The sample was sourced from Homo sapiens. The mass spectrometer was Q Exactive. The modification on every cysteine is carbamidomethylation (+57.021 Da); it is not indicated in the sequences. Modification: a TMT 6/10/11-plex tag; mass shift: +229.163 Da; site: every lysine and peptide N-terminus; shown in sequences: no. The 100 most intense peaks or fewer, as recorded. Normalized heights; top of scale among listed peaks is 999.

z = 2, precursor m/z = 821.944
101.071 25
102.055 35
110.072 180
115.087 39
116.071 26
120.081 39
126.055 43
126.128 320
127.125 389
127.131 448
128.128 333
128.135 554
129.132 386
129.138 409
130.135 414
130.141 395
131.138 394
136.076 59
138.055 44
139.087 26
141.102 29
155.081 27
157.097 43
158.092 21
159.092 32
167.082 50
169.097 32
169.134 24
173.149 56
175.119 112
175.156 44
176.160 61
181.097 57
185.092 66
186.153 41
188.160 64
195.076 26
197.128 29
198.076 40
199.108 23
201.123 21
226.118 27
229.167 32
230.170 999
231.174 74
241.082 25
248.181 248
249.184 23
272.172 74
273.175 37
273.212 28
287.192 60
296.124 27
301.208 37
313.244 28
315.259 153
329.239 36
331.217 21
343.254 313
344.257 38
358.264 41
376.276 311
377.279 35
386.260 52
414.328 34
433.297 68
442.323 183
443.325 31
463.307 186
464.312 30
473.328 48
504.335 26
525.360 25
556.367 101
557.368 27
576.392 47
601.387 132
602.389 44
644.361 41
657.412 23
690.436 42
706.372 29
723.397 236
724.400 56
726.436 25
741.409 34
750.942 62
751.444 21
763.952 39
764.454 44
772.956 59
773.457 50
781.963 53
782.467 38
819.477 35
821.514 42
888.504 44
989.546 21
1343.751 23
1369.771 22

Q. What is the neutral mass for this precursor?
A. With 1.00728 as the proton mass, (m/z − 1.00728) × 2 = 1641.873 Da.

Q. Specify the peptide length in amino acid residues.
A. The peptide is 10 residues long.

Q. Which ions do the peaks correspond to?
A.
y1 +K 376.276
y2 +S 463.307
y3 +L 576.392
y4 +N 690.436
y5 +E 819.477
b1 +L 343.254
b2 +V 442.323
b3 +N 556.367
b4 +T 657.412
y1-H2O 358.264
y6-H3PO4 888.504
y7-H3PO4 989.546
b5-H3PO4 726.436
a1 315.259
a2 414.328
precursor-H3PO4++ 772.956
imm. E 102.055
cleaved tag 230.170
tag reporter 126.128
tag reporter 127.125
tag reporter 127.131
tag reporter 128.128
tag reporter 128.135
tag reporter 129.132
tag reporter 129.138
tag reporter 130.135
tag reporter 130.141
tag reporter 131.138
cleaved tag iso1 231.174
b1 iso1 344.257
y1 iso1 377.279
b2 iso1 443.325
y2 iso1 464.312
b3 iso1 557.368
precursor-H3PO4++ iso1 773.457

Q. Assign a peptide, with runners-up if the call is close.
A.
1) LVNTS[Phospho]ENLSK 0.98

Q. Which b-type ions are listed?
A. b1, b2, b3 and b4.

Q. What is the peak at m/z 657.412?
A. Peak m/z 657.412 -> b4: the first 4 residues (LVNT), charge 1+.